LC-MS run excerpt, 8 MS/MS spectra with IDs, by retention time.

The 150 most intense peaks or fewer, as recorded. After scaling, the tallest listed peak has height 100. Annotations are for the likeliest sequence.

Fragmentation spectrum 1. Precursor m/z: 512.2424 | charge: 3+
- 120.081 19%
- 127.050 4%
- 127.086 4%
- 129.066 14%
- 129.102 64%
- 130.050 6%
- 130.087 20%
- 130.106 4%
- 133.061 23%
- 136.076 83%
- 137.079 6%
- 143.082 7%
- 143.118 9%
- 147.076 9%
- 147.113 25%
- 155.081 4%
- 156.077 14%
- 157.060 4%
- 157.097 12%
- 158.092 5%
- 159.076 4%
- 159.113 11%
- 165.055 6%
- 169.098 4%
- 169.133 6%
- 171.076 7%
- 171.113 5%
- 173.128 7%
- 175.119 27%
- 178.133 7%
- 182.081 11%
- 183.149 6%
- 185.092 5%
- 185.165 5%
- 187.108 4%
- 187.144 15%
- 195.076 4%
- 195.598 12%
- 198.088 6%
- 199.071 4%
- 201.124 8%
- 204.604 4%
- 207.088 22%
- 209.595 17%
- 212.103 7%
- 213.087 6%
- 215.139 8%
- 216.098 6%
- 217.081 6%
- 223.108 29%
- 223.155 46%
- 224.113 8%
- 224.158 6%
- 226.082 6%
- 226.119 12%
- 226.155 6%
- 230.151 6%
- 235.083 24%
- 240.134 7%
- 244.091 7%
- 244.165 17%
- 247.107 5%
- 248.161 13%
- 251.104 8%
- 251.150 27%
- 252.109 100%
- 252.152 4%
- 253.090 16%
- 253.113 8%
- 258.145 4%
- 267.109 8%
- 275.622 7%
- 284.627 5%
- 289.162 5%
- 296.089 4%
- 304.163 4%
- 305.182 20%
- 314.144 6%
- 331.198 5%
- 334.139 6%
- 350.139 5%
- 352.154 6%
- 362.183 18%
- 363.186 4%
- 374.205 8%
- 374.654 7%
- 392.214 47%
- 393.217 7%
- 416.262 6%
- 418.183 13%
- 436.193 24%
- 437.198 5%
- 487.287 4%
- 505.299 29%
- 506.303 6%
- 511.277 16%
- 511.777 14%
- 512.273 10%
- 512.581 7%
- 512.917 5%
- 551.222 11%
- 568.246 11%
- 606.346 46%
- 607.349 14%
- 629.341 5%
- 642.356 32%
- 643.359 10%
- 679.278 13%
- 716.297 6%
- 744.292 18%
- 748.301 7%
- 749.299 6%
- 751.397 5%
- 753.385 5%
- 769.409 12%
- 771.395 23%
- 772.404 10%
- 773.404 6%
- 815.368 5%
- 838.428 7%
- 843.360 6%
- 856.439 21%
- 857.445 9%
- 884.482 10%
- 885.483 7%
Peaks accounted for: 147.113 -> y1 +K, 248.161 -> y2 +T, 305.182 -> y3 +G, 392.214 -> y4 +S, 505.299 -> y5 +L, 606.346 -> y6 +T, 769.409 -> y7 +Y, 856.439 -> y8 +S, 252.109 -> b2 +HN, 436.193 -> b4 +PS, 551.222 -> b5 +N[+0.9840], 679.278 -> b6 +Q, 129.102 -> y1-H2O, 130.087 -> y1-NH3, 230.151 -> y2-H2O, 374.205 -> y4-H2O, 487.287 -> y5-H2O, 751.397 -> y7-H2O, 838.428 -> y8-H2O, 235.083 -> b2-NH3, 418.183 -> b4-H2O, 209.595 -> b4-H2O 2+, 267.109 -> b5-H2O 2+, 748.301 -> b7-H2O, 374.654 -> b7-H2O 2+, 157.097 -> internal PS-CO, 159.076 -> internal GT, 173.128 -> internal LS-CO, 185.092 -> internal PS, 187.144 -> internal TL-CO, 198.088 -> internal QS-H2O, 201.124 -> internal LS, 212.103 -> internal NP, 215.139 -> internal TL, 216.098 -> internal QS, 223.108 -> internal SY-CO, 240.134 -> internal LSG-H2O, 244.091 -> internal N[+0.9840]Q, 251.104 -> internal SY, 258.145 -> internal LSG, 136.076 -> immonium Y, 130.106 -> y1-H2O M+1, 137.079 -> immonium Y M+1, 224.113 -> internal SY-CO M+1, 253.113 -> b2 M+1, 393.217 -> y4 M+1, 437.198 -> b4 M+1, 506.303 -> y5 M+1, 607.349 -> y6 M+1, 749.299 -> b7-H2O M+1, 857.445 -> y8 M+1
Leading candidate: HNPSN[+0.9840]QSYTLSGTK, high, 95%
Theoretical neutral mass: 1533.7060 Da; Protein: Glutaryl-CoA dehydrogenase, mitochondrial (Gcdh, Q60759); Protein positions: 197-210

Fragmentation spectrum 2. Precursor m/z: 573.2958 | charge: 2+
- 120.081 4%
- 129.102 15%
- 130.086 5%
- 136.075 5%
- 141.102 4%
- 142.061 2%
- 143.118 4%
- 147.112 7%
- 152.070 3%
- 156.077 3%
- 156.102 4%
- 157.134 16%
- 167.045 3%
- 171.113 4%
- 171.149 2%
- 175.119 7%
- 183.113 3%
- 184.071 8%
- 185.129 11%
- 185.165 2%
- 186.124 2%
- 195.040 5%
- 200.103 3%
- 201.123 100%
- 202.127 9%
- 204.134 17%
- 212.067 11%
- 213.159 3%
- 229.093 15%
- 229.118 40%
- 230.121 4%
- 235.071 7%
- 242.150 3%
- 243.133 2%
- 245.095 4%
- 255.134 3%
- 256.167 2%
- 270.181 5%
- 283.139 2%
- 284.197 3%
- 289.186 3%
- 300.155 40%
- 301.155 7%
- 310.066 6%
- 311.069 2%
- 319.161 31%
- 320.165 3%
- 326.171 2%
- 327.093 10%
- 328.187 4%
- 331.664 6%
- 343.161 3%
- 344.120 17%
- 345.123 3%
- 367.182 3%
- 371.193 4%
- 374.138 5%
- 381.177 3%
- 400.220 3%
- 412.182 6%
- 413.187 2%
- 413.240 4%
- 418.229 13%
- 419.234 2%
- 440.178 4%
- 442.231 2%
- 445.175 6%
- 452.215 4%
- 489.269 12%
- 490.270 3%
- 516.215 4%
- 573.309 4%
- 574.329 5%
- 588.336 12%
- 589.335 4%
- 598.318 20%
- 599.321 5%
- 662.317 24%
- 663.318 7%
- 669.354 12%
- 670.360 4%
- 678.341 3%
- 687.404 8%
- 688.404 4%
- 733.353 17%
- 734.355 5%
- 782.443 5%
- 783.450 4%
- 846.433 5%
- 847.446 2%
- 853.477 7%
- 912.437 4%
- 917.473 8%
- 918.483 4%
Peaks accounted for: 147.112 -> y1 +K, 289.186 -> y3 +AA, 418.229 -> y4 +E, 283.139 -> y5 2+ +M[+15.9949], 662.317 -> y6 +P, 331.664 -> y6 2+, 733.353 -> y7 +A, 367.182 -> y7 2+, 846.433 -> y8 +L, 917.473 -> y9 +A, 229.118 -> b2 +DI, 300.155 -> b3 +A, 413.240 -> b4 +L, 129.102 -> y1-H2O, 130.086 -> y1-NH3, 400.220 -> y4-H2O, 598.318 -> y6-CH4SO, 669.354 -> y7-CH4SO, 782.443 -> y8-CH4SO, 853.477 -> y9-CH4SO, 201.123 -> a2, 157.134 -> internal IA-CO, 185.129 -> internal IA, 245.095 -> internal PM[+15.9949], 256.167 -> internal ALA, 374.138 -> internal PM[+15.9949]E, 445.175 -> internal APM[+15.9949]E, 516.215 -> internal PM[+15.9949]EAA, 202.127 -> a2 M+1, 230.121 -> b2 M+1, 301.155 -> b3 M+1, 419.234 -> y4 M+1, 599.321 -> y6-CH4SO M+1, 663.318 -> y6 M+1, 670.360 -> y7-CH4SO M+1, 734.355 -> y7 M+1, 783.450 -> y8-CH4SO M+1, 918.483 -> y9 M+1
Leading candidate: DIALAPM[+15.9949]EAAK, very high, 99%
Theoretical neutral mass: 1144.5798 Da; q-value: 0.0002; Protein: Solute carrier family 25 member 3 (Slc25a3, Q8VEM8); Protein positions: 172-182; Cleavage: one end was not made by the enzyme

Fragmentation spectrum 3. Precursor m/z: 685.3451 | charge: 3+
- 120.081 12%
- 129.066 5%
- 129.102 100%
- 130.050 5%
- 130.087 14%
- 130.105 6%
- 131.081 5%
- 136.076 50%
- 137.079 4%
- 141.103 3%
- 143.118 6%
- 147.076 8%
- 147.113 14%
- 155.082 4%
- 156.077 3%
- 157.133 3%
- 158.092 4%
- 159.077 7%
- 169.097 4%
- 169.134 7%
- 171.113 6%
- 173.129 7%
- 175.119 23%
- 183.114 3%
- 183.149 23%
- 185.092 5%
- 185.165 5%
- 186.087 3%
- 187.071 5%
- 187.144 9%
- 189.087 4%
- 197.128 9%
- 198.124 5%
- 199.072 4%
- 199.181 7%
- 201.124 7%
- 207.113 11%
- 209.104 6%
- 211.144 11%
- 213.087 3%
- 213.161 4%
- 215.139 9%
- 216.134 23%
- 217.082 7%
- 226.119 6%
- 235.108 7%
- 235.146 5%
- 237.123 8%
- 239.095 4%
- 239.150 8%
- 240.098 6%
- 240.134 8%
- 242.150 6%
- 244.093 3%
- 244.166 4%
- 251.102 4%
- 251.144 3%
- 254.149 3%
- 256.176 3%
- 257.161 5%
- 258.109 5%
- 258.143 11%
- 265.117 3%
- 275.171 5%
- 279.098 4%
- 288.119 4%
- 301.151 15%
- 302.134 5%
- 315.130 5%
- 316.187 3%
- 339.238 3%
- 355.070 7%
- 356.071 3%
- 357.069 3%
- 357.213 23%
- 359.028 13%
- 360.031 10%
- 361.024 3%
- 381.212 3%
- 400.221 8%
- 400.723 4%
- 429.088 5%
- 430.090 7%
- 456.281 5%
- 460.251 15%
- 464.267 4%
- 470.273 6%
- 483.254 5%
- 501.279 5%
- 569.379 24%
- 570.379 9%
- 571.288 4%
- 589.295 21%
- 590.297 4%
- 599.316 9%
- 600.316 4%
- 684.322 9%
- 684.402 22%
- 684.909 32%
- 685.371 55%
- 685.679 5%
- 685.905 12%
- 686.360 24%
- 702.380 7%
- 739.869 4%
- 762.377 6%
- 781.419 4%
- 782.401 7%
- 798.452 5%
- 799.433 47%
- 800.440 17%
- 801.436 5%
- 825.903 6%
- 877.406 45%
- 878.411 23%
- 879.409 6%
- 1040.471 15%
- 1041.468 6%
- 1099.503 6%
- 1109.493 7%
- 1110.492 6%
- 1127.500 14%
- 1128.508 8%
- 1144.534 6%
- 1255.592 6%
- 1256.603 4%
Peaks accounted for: 147.113 -> y1 +K, 275.171 -> y2 +Q, 460.251 -> y4 +GQ, 589.295 -> y5 +Q[+0.9840], 702.380 -> y6 +I, 799.433 -> y7 +P, 400.221 -> y7 2+, 464.267 -> y8 2+ +K, 256.176 -> b2 +VR, 470.273 -> b4 +VD, 599.316 -> b5 +E, 762.377 -> b6 +Y, 877.406 -> b7 +D, 1040.471 -> b8 +Y, 1127.500 -> b9 +S, 1255.592 -> b10 +K, 129.102 -> y1-H2O, 130.087 -> y1-NH3, 257.161 -> y2-H2O, 258.143 -> y2-NH3, 782.401 -> y7-NH3, 239.150 -> b2-NH3, 120.081 -> b2-NH3 2+, 1109.493 -> b9-H2O, 1099.503 -> a9, 315.130 -> internal Q[+0.9840]GQ, 339.238 -> internal KPI, 136.076 -> immonium Y, 130.105 -> y1-H2O M+1, 137.079 -> immonium Y M+1, 400.723 -> y7 2+ M+1, 590.297 -> y5 M+1, 600.316 -> b5 M+1, 800.440 -> y7 M+1, 801.436 -> y7 M+2, 878.411 -> b7 M+1, 879.409 -> b7 M+2, 1041.468 -> b8 M+1, 1110.492 -> b9-H2O M+1, 1128.508 -> b9 M+1, 1256.603 -> b10 M+1
Leading candidate: VRVDEYDYSKPIQ[+0.9840]GQQK, high, 95%
Theoretical neutral mass: 2053.0116 Da; Protein: Succinate dehydrogenase [ubiquinone] flavoprotein subunit, mitochondrial (Sdha, Q8K2B3); Protein positions: 599-615

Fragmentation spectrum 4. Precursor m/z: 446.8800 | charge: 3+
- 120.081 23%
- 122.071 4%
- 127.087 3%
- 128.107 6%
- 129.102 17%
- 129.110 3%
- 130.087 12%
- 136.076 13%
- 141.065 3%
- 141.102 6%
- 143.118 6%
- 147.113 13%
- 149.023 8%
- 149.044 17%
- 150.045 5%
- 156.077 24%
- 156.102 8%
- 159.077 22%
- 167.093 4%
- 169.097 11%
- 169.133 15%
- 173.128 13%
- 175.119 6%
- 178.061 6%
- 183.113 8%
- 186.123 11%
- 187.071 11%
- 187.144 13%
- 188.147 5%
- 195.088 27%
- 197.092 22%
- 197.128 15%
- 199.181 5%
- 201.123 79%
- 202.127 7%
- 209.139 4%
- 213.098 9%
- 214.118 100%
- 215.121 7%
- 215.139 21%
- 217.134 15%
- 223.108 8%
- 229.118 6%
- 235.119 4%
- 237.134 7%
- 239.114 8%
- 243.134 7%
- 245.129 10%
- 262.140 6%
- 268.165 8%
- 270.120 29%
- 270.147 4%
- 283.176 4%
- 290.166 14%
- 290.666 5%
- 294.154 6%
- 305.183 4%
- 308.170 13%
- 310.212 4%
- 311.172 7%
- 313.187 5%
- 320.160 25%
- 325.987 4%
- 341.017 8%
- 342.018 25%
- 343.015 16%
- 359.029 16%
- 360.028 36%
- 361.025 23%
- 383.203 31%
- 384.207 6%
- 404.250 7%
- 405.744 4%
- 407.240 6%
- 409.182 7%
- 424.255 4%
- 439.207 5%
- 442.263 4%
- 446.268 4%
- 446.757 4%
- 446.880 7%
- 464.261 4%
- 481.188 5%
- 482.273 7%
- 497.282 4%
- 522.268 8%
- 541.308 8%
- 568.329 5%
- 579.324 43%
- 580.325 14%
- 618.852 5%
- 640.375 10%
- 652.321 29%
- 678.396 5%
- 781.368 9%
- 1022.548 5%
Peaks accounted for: 223.108 -> y2 +FG, 320.160 -> y3 +P, 409.182 -> y7 2+, 308.170 -> b3 +LGH, 407.240 -> b4 +V, 522.268 -> b5 +D, 781.368 -> b7 +QM, 439.207 -> y4-H2O, 290.166 -> b3-H2O, 143.118 -> a2, 446.880 -> p 3+, 120.081 -> immonium F
Leading candidate: LGHVDQMTHPFG, high, 85%; anything else, very low, 15%
Theoretical neutral mass: 1337.6187 Da; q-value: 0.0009; Protein: Low-density lipoprotein receptor-related protein 2 (Lrp2, A2ARV4); Protein positions: 906-917; Cleavage: one end was not made by the enzyme

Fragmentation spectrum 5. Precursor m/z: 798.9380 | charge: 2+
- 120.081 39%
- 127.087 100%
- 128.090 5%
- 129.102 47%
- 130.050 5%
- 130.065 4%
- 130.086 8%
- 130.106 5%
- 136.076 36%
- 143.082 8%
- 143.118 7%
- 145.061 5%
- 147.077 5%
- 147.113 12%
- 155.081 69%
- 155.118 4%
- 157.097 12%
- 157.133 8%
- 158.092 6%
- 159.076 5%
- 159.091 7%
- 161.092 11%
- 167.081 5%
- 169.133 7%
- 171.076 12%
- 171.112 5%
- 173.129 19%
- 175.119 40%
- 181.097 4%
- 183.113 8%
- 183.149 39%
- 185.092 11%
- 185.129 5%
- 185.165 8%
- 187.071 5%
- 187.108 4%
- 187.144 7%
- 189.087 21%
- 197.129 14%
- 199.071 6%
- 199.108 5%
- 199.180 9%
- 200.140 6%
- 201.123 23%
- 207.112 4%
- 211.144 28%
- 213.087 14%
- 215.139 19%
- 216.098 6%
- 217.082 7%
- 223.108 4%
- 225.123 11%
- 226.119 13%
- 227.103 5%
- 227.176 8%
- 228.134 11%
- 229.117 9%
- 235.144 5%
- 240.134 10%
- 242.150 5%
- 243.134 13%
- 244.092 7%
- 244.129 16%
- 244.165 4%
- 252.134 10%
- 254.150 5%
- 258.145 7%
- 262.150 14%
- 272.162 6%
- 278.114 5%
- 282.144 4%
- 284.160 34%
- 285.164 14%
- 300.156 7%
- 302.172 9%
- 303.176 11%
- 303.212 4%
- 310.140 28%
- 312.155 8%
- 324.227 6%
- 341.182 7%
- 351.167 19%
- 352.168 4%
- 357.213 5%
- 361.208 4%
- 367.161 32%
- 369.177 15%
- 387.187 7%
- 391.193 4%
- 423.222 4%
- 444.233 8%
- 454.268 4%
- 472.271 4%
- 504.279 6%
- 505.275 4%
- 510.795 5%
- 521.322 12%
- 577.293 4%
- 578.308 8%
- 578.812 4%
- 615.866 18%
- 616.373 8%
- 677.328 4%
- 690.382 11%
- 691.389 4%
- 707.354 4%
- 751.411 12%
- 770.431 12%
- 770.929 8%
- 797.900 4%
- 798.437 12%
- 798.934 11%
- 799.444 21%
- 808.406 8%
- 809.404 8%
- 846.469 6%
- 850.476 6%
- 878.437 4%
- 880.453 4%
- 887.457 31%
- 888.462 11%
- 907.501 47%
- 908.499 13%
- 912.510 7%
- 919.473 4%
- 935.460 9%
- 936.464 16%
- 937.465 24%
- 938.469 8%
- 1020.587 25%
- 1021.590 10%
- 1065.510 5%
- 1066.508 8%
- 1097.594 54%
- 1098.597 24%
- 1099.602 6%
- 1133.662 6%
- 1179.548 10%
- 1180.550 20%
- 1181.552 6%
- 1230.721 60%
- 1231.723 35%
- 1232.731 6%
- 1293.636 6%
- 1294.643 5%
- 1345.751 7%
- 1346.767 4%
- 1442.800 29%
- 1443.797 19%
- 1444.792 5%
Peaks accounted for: 175.119 -> y1 +R, 303.212 -> y2 +K, 521.322 -> y4 +AF, 751.411 -> y6 +TE, 850.476 -> y7 +V, 907.501 -> y8 +G, 1020.587 -> y9 +L, 510.795 -> y9 2+, 1133.662 -> y10 +I, 1230.721 -> y11 +P, 615.866 -> y11 2+, 1345.751 -> y12 +D, 1442.800 -> y13 +P, 770.431 -> y14 2+ +P, 155.081 -> b2 +GP, 252.134 -> b3 +P, 367.161 -> b4 +D, 577.293 -> b6 +PI, 690.382 -> b7 +L, 846.469 -> b9 +GV, 158.092 -> y1-NH3, 127.087 -> a2, 240.134 -> internal GVT-H2O, 258.145 -> internal GVT, 310.140 -> internal PPD, 324.227 -> internal PIL, 387.187 -> internal GVTE, 423.222 -> internal PDPI, 120.081 -> immonium F, 128.090 -> a2 M+1, 616.373 -> y11 2+ M+1, 691.389 -> b7 M+1, 770.929 -> y14 2+ M+1, 908.499 -> y8 M+1, 1021.590 -> y9 M+1, 1231.723 -> y11 M+1, 1232.731 -> y11 M+2, 1443.797 -> y13 M+1, 1444.792 -> y13 M+2
Leading candidate: GPPDPILGVTEAFKR, very high, 99%
Theoretical neutral mass: 1595.8671 Da; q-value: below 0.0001; Protein: Aspartate aminotransferase, mitochondrial (Got2, P05202); Protein positions: 39-53; Cleavage: one end was not made by the enzyme

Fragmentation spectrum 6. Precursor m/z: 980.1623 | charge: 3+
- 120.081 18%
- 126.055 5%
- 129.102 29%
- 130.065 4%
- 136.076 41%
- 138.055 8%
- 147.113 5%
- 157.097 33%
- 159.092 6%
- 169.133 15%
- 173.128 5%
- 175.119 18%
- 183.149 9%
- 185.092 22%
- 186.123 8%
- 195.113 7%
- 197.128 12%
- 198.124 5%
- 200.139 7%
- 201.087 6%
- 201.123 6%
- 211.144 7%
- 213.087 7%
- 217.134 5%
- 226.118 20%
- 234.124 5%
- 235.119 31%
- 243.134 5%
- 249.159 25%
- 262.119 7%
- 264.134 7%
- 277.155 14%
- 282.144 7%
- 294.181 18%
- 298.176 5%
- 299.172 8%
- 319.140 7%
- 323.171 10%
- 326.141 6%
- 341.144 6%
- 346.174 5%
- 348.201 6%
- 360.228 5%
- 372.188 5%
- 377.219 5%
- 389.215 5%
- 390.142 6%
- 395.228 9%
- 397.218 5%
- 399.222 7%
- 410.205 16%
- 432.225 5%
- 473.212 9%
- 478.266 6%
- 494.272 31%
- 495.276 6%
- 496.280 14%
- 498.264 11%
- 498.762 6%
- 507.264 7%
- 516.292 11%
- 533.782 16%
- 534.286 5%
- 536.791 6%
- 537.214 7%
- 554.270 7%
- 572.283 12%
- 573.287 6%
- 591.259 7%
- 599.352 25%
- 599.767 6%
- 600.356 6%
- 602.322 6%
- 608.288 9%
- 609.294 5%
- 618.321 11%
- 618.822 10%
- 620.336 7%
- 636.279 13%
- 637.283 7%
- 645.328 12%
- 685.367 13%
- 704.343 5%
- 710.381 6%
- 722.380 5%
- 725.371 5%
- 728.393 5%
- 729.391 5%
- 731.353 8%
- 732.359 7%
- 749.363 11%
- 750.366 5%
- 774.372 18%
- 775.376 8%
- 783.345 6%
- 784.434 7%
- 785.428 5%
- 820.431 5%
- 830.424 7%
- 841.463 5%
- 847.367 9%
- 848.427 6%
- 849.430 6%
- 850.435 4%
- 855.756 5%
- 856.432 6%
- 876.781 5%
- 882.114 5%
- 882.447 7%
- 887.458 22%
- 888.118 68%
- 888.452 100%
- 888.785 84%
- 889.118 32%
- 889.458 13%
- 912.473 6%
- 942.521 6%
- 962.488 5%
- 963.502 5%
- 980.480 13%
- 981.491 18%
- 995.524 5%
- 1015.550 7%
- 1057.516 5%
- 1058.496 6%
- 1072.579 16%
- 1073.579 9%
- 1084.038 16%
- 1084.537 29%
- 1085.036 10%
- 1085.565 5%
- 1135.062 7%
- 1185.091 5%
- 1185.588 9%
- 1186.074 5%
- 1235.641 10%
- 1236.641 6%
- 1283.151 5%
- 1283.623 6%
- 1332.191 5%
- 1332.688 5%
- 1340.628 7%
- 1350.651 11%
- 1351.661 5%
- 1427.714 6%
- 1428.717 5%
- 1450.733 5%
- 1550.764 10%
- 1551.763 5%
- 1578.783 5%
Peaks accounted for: 175.119 -> y1 +R, 516.292 -> y4 +NLN, 645.328 -> y5 +E, 323.171 -> y5 2+, 774.372 -> y6 +E, 887.458 -> y7 +L, 1015.550 -> y8 +K, 1072.579 -> y9 +G, 536.791 -> y9 2+, 1235.641 -> y10 +Y, 618.321 -> y10 2+, 1350.651 -> y11 +D, 725.371 -> y12 2+ +V, 1578.783 -> y13 +E, 1084.038 -> y19 2+, 1185.091 -> y21 2+ +TT, 1283.151 -> y23 2+ +PV, 888.118 -> y24 3+ +P, 277.155 -> b2 +IY, 249.159 -> a2, 294.181 -> internal PPV, 298.176 -> internal PVT, 346.174 -> internal TPF, 395.228 -> internal PPVT, 399.222 -> internal PVTT, 496.280 -> internal PPVTT, 120.081 -> immonium F, 136.076 -> immonium Y, 618.822 -> y10 2+ M+1, 775.376 -> y6 M+1, 888.452 -> y24 3+ M+1, 888.785 -> y24 3+ M+2, 889.118 -> y24 3+ M+3, 1073.579 -> y9 M+1, 1084.537 -> y19 2+ M+1, 1085.036 -> y19 2+ M+2, 1185.588 -> y21 2+ M+1, 1236.641 -> y10 M+1, 1351.661 -> y11 M+1
Leading candidate: IYPPVTTPFTATAEVDYGKLEENLNR, high, 90%
Theoretical neutral mass: 2937.4760 Da; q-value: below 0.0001; Protein: 4-hydroxy-2-oxoglutarate aldolase, mitochondrial (Hoga1, Q9DCU9); Protein positions: 32-57; Cleavage: one end was not made by the enzyme

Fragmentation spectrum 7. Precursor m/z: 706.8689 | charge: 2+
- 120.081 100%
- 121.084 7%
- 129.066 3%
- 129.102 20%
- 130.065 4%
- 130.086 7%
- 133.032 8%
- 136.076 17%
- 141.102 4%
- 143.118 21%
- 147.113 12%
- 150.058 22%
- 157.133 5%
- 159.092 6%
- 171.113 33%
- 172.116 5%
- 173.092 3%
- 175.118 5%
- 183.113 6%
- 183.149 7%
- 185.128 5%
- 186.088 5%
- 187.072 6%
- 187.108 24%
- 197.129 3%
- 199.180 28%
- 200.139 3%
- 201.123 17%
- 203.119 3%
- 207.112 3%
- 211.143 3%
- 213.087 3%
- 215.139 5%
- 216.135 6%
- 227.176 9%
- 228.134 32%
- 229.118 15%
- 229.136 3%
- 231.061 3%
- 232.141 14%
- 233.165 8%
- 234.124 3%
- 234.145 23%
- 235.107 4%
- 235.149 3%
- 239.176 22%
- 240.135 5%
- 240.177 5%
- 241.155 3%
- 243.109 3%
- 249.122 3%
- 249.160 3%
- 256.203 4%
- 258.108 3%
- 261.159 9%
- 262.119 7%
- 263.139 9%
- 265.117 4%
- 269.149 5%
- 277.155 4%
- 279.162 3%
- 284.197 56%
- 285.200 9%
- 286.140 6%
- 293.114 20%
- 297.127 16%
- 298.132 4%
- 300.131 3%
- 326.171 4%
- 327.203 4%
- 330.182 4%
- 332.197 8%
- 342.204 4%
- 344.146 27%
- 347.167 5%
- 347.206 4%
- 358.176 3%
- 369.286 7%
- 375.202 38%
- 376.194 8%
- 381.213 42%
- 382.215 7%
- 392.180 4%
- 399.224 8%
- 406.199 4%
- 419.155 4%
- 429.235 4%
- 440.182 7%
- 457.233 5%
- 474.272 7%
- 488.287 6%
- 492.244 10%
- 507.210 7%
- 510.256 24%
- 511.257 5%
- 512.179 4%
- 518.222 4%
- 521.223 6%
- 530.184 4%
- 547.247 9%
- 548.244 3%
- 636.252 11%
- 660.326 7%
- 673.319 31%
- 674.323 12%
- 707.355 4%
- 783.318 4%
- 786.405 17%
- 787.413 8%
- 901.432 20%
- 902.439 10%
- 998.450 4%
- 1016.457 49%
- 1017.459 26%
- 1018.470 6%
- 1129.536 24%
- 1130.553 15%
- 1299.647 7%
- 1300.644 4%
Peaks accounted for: 147.113 -> y1 +K, 234.145 -> y2 +S, 381.213 -> y3 +F, 510.256 -> y4 +E, 673.319 -> y5 +Y, 786.405 -> y6 +I, 901.432 -> y7 +D, 1016.457 -> y8 +D, 1129.536 -> y9 +L, 1299.647 -> y11 +GL, 171.113 -> b2 +LG, 284.197 -> b3 +L, 129.102 -> y1-H2O, 130.086 -> y1-NH3, 216.135 -> y2-H2O, 492.244 -> y4-H2O, 998.450 -> y8-H2O, 143.118 -> a2, 256.203 -> a3, 199.180 -> internal LL-CO, 201.123 -> internal LD-CO, 207.112 -> internal FS-CO, 227.176 -> internal LL, 229.118 -> internal LD, 231.061 -> internal DD, 235.107 -> internal FS, 249.160 -> internal IY-CO, 265.117 -> internal YE-CO, 277.155 -> internal IY, 293.114 -> internal YE, 342.204 -> internal LLD, 344.146 -> internal LDD, 392.180 -> internal DIY, 399.224 -> internal GLLD, 406.199 -> internal IYE, 440.182 -> internal YEF, 507.210 -> internal DDIY, 521.223 -> internal DIYE, 120.081 -> immonium F, 136.076 -> immonium Y, 121.084 -> immonium F M+1, 172.116 -> b2 M+1, 235.149 -> y2 M+1, 285.200 -> b3 M+1, 382.215 -> y3 M+1, 511.257 -> y4 M+1, 674.323 -> y5 M+1, 787.413 -> y6 M+1, 902.439 -> y7 M+1, 1017.459 -> y8 M+1, 1018.470 -> y8 M+2, 1300.644 -> y11 M+1
Leading candidate: LGLLDDIYEFSK, very high, 99%
Theoretical neutral mass: 1411.7235 Da; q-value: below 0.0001; Protein: NADH dehydrogenase [ubiquinone] iron-sulfur protein 2, mitochondrial (Ndufs2, Q91WD5); Protein positions: 238-249; Cleavage: one end was not made by the enzyme

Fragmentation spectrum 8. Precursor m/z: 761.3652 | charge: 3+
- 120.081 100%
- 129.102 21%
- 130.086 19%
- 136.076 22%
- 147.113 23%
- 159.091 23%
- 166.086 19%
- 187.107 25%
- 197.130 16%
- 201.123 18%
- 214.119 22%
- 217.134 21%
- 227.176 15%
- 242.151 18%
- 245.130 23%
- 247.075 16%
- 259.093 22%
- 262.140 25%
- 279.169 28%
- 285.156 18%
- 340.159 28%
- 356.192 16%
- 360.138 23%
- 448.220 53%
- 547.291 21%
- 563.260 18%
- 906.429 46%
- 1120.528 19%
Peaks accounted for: 147.113 -> y1 +K, 262.140 -> y2 +D, 448.220 -> y3 +W, 547.291 -> y4 +V, 906.429 -> y7 +TEE, 1120.528 -> y9 +DV, 242.151 -> b3 +AAV, 356.192 -> b4 +N, 129.102 -> y1-H2O, 130.086 -> y1-NH3, 201.123 -> internal VT, 214.119 -> internal VN, 217.134 -> internal PF-CO, 245.130 -> internal PF, 247.075 -> internal MD, 259.093 -> internal EE, 285.156 -> internal AVN, 360.138 -> internal TEE, 563.260 -> internal PFFGN, 120.081 -> immonium F, 159.091 -> immonium W
Leading candidate: AAVNPFFGNLMDVTEEVWDK, high, 90%
Theoretical neutral mass: 2281.0725 Da; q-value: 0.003; Protein: Dehydrogenase/reductase SDR family member 4 (Dhrs4, Q99LB2); Protein positions: 118-137; Cleavage: one end was not made by the enzyme

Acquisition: Sample: Mus musculus. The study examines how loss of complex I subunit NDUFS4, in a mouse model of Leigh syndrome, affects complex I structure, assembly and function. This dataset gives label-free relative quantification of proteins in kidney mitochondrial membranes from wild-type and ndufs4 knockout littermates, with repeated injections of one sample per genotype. Cleavage enzyme: trypsin. The measurements used Q Exactive HF as the mass spectrometer and HCD for fragmentation.